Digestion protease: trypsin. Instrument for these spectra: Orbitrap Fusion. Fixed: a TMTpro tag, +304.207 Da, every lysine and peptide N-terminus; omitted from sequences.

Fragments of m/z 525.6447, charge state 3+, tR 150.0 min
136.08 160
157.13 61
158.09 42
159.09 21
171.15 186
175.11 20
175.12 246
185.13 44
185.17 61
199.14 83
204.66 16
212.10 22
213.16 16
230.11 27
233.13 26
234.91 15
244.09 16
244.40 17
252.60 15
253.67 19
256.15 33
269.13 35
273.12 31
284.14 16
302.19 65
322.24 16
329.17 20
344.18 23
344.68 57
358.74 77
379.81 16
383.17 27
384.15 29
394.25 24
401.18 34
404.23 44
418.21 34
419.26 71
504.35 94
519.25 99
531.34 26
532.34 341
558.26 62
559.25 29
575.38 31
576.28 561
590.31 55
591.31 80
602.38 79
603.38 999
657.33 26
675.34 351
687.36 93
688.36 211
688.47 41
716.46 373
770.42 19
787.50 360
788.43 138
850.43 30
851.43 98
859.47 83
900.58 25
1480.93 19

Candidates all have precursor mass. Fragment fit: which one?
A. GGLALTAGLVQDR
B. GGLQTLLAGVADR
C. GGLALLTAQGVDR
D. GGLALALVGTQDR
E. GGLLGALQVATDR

Choice D (GGLALALVGTQDR).

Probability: 99%
Ion assignments: 157.13 = internal LA-CO, 158.09 = y1-NH3, 175.12 = y1, 185.13 = internal LA, 185.17 = internal LV-CO, 212.10 = internal TQ-H2O, 213.16 = internal LV, 230.11 = internal TQ, 244.09 = internal QD, 273.12 = y2-NH3, 329.17 = y6-H2O^2, 401.18 = y3-NH3, 418.21 = y3, 419.26 = b2, 504.35 = a3, 519.25 = y4, 532.34 = b3, 558.26 = y5-H2O, 559.25 = y5-NH3, 575.38 = a4, 576.28 = y5, 603.38 = b4, 657.33 = y6-H2O, 675.34 = y6, 688.47 = a5, 716.46 = b5, 770.42 = y7-H2O, 787.50 = b6, 788.43 = y7, 859.47 = y8, 900.58 = b7